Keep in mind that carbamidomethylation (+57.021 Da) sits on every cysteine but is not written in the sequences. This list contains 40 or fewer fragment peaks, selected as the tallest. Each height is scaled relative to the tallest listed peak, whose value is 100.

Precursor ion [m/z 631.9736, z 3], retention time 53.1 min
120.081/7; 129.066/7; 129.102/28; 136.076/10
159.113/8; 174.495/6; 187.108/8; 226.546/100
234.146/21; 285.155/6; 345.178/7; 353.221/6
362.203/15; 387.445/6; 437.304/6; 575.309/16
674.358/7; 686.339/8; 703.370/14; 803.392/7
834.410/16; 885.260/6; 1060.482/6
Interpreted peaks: 234.146 [y2], 362.203 [y3], 575.309 [y5], 703.370 [y6], 834.410 [y7], 187.108 [b2], 674.358 [b6], 803.392 [b7], 1060.482 [b9], 129.102 [y1-H2O], 345.178 [y3-NH3], 686.339 [y6-NH3], 159.113 [a2]
Sequence: VSMKEVEEQMQNVQSK
Confidence: 99%
Molecular formula: C77H132N22O29S2; Monoisotopic mass: 1892.8972 Da; Error: +0.9 ppm; Matched intensity: 50%; Cleavages seen: 8 of 15; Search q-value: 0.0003; Protein match: Tubulin beta chain (FOMPIDRAFT_1025416, S8DUQ8); Protein positions: 321-336; Neutral mass: 1892.899 Da

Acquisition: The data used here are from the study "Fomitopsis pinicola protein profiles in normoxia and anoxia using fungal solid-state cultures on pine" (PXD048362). Species sampled: Fomitopsis pinicola. Digestion of the proteins employed trypsin. MS/MS acquired on Orbitrap Exploris 480.